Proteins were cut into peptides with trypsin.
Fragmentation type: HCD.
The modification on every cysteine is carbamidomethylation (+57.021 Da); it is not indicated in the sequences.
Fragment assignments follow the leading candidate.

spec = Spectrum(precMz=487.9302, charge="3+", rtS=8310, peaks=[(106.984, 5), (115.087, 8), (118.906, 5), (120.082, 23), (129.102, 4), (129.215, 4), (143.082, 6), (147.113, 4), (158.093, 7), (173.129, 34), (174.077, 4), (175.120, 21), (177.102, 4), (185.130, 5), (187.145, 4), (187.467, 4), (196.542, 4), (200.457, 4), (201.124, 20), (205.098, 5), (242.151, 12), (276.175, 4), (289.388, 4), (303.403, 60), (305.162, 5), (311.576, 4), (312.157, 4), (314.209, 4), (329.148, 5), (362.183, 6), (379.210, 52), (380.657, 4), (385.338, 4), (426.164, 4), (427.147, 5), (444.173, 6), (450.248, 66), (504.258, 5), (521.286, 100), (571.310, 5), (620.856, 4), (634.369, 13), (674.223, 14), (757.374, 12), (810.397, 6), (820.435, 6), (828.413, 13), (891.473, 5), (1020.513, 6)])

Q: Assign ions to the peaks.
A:
m/z 175.120: y1
m/z 379.210: y3
m/z 450.248: y4
m/z 521.286: y5
m/z 634.369: y6
m/z 820.435: y8
m/z 891.473: y9
m/z 1020.513: y10
m/z 201.124: b2
m/z 314.209: b3
m/z 571.310: b5
m/z 757.374: b7
m/z 828.413: b8
m/z 158.093: y1-NH3
m/z 305.162: y2-NH3
m/z 362.183: y3-NH3
m/z 504.258: y5-NH3
m/z 810.397: b8-H2O
m/z 173.129: a2
m/z 115.087: AA-CO internal
m/z 143.082: AA internal
m/z 177.102: GF-CO internal
m/z 185.130: AL internal
m/z 205.098: GF internal
m/z 242.151: LQ internal
m/z 329.148: QEA internal
m/z 444.173: QEAD internal
m/z 120.082: imm(F)

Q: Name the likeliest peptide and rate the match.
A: SLLQEADALAAGFR (99%)

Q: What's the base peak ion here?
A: Peak m/z 521.286 -> y5: the last 5 residues (AAGFR), charge 1+.